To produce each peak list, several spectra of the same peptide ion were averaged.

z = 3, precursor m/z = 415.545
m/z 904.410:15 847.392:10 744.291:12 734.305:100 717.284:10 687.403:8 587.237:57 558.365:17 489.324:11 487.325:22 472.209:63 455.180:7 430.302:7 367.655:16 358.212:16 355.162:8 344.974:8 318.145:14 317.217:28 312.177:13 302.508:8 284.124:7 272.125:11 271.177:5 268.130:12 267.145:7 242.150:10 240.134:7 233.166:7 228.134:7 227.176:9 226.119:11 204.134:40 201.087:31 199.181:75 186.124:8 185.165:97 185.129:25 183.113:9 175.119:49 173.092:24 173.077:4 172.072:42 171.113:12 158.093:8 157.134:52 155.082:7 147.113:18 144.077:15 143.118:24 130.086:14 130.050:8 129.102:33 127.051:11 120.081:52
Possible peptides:
* LINGLFDC[Carbamidomethyl]HR - confident
Modified residues: carbamidomethylation on C8; Elemental formula: C54H85N17O15S; Share of listed intensity explained: 49%; Protein match: Pyruvate dehydrogenase [ubiquinone] (poxB, P07003); Protein positions: 81-90; Protein's organism: Escherichia coli; Order not shown by the fragments: none
Fragment annotation: 734.31 is y5, 199.18 is a2, 472.21 is y3, 587.24 is y4, 120.08 is Imm-F, 175.12 is y1, 172.07 is int(NG), 143.12 is int(GL-28), 367.66 is y5^2, 144.08 is int(NG-28), 904.41 is y7, 312.18 is y2, 171.11 is int(GL), 717.28 is y5-17, 847.39 is y6, 227.18 is b2, 158.09 is y1-17, 228.13 is int(IN), 455.18 is y3-17, 173.08 is int(NG)+i

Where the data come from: The sample material stems from Escherichia coli. The fragmentation method was HCD.